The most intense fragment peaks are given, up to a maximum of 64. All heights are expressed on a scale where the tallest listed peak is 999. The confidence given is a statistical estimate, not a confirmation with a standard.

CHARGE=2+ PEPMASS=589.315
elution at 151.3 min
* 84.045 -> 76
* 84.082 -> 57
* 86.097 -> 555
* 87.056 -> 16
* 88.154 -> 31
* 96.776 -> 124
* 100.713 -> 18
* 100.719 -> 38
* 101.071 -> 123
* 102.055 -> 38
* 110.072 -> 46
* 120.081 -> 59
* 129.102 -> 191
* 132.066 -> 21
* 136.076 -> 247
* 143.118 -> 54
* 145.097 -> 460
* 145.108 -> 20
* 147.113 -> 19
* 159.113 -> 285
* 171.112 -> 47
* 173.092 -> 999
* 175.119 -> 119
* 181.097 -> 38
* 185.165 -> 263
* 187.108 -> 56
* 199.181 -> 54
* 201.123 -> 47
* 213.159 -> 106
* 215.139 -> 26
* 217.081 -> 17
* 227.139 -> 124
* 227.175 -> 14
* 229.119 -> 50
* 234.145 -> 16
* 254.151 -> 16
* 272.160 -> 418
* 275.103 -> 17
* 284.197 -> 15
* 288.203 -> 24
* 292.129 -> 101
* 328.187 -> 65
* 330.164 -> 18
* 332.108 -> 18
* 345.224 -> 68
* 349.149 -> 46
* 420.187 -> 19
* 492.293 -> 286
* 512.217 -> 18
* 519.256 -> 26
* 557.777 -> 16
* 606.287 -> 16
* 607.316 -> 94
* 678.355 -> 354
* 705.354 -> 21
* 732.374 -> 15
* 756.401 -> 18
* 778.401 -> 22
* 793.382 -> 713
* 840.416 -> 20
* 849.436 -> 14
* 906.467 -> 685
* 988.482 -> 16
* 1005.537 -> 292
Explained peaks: 175.119 y1, 288.203 y2, 345.224 y3, 492.293 y4, 607.316 y5, 678.355 y6, 793.382 y7, 906.467 y8, 1005.537 y9, 173.092 b2, 272.160 b3, 254.151 b3-H2O, 145.097 a2, 143.118 AV-CO internal, 171.112 AV internal, 185.165 VL-CO internal, 201.123 LD-CO internal, 213.159 VL internal, 229.119 LD internal, 284.197 AVL internal, 328.187 VLD internal, 86.097 immonium L/I, 120.081 immonium F
Interpretation: TAVLDADFGLR
Posterior probability: 99%
Not ruled out: -
Modifications: none | Molecular formula: C52H84N14O17 | Theoretical neutral mass: 1176.6139 Da | Backbone bonds with an ion: 9 of 10 | Residues the ladder does not order: T1-A2

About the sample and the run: Proteins were proteolysed with trypsin. Spectra were acquired by HCD fragmentation; the instrument was Q Exactive.